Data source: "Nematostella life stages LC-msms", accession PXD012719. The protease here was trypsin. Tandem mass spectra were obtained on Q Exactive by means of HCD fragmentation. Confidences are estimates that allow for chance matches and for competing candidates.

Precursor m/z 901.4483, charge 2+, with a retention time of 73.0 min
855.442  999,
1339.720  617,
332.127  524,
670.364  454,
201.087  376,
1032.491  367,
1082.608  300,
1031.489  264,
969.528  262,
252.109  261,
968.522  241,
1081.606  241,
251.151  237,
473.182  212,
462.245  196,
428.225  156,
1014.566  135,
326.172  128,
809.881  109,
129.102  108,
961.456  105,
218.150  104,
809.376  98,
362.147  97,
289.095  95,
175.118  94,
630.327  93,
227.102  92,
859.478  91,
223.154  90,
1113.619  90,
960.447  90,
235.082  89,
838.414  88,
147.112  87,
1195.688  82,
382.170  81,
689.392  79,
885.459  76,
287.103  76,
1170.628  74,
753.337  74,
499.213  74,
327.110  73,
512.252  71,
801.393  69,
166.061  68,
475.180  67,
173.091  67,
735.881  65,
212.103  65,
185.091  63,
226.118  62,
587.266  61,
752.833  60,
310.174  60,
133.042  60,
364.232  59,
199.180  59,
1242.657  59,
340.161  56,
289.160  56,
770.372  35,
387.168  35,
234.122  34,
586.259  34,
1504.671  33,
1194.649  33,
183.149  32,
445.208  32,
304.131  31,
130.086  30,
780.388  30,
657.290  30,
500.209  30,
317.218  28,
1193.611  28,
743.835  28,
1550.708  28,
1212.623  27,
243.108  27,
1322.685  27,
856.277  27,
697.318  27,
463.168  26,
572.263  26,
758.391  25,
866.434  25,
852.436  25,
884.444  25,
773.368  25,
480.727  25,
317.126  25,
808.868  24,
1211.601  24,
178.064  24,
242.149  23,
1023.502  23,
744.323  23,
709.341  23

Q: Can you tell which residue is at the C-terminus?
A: Lysine (K)

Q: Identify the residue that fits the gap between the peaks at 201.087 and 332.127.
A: Measured gap 131.040 versus residue mass 131.040: a match to methionine (M).

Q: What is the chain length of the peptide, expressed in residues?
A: 16 amino acid residues.

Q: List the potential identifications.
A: AEMMPEVLPDRSEVAK, probability 99%

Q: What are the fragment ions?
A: {"147.112": "y1", "218.150": "y2", "317.218": "y3", "689.392": "y6", "1014.566": "y9", "1113.619": "y10", "1242.657": "y11", "1339.720": "y12", "670.364": "y12++", "735.881": "y13++", "801.393": "y14++", "201.087": "b2", "332.127": "b3", "463.168": "b4", "129.102": "y1-H2O", "130.086": "y1-NH3", "884.444": "y8-NH3", "1322.685": "y12-NH3", "173.091": "a2", "304.131": "a3", "326.172": "internal PEV"}

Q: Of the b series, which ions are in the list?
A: b2, b3 and b4.

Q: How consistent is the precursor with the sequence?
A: theoretical_mz=901.4448; error=+3.9 ppm.

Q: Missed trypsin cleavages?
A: Missed cleavage count: 1; located after R11.